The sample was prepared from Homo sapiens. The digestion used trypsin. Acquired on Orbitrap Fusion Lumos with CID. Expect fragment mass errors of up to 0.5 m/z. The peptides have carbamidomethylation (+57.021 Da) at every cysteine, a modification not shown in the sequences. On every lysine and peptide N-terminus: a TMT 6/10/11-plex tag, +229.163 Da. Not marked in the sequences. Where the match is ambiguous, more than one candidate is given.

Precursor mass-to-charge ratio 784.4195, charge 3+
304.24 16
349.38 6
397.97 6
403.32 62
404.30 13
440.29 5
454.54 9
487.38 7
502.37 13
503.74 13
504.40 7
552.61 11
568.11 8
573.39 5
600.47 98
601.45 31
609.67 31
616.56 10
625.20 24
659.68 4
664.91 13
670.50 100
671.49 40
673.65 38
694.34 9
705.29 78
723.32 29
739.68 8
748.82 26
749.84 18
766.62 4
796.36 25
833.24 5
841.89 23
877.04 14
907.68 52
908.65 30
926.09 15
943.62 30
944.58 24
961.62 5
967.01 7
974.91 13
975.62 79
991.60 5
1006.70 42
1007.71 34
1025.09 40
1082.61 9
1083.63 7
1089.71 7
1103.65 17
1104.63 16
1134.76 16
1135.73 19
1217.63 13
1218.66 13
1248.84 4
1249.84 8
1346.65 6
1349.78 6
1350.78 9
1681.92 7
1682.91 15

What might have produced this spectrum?
* QELPPIVQNCCLPAVVER, 0.99

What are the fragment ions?
y2 at 304.24; y3 at 403.32; y4 at 502.37; y5 at 573.39; y6 at 670.50; y8 at 943.62; y9 at 1103.65; y9++ at 552.61; y10 at 1217.63; y10++ at 609.67; y11++ at 673.65; y12++ at 723.32; b2 at 487.38; b3 at 600.47; b4++ at 349.38; b5++ at 397.97; b6 at 907.68; b6++ at 454.54; b7 at 1006.70; b8 at 1134.76; b8++ at 568.11; b9 at 1248.84; b9++ at 625.20; b10++ at 705.29; b12 at 1681.92; b12++ at 841.89; y3 isotope at 404.30; b3 isotope at 601.45; y6 isotope at 671.49; b6 isotope at 908.65; b7 isotope at 1007.71; y10 isotope at 1218.66

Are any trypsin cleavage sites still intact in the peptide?
No missed sites.

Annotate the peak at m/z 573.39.
The ion y5 gives the peak at m/z 573.39; it corresponds to the last 5 residues (AVVER), charge 1+.